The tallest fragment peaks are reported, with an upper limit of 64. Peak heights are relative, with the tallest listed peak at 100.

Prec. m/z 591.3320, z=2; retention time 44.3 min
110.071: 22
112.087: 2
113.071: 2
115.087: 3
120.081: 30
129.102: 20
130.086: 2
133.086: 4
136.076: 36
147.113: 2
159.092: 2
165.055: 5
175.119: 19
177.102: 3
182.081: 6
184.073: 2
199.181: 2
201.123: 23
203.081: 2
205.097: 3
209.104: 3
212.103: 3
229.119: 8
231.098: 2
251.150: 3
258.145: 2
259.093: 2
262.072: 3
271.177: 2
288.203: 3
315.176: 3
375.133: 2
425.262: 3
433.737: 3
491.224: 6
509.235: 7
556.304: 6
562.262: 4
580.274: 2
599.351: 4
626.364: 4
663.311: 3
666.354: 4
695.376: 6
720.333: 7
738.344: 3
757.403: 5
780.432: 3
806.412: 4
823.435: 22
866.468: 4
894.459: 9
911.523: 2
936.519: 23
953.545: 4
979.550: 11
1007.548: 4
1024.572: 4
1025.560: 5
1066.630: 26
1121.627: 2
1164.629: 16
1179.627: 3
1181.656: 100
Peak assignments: 110.07 [immonium H], 112.09 [immonium R-NH3], 175.12 [y1], 201.12 [a2], 229.12 [b2], 271.18 [y2-NH3], 288.20 [y2], 425.26 [y3], 556.30 [y4], 626.36 [b5], 695.38 [y5-NH3], 757.40 [b6], 823.44 [y6-NH3], 866.47 [a7], 894.46 [b7], 936.52 [y7-NH3], 953.55 [y7], 979.55 [a8], 1007.55 [b8], 1066.63 [y8], 1181.66 [parent]
Peptide: DIIQRMHLR (secure)
Mods: none | Molecular formula: C50H88N18O13S | Precursor mass error: -0.4 ppm | Share of listed intensity explained: 57% | Cleavages seen: 6 of 8 | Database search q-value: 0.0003 | Source protein: Guanine nucleotide-binding protein G(s) subunit alpha isoforms short (GNAS, P63092) | Location: 381-389 | Species: Homo sapiens | Stretches of unproven order: I3-R5

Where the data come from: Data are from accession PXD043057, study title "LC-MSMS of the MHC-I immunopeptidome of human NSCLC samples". Organism(s): Homo sapiens. Sample details: material: lung tumor tissue; clinical group: non-small cell lung carcinoma; extract: MHC class I immunoprecipitation (W6/32), eluted peptides. Proteolytic digestion was not part of the sample preparation. The mass spectrometer was orbitrap.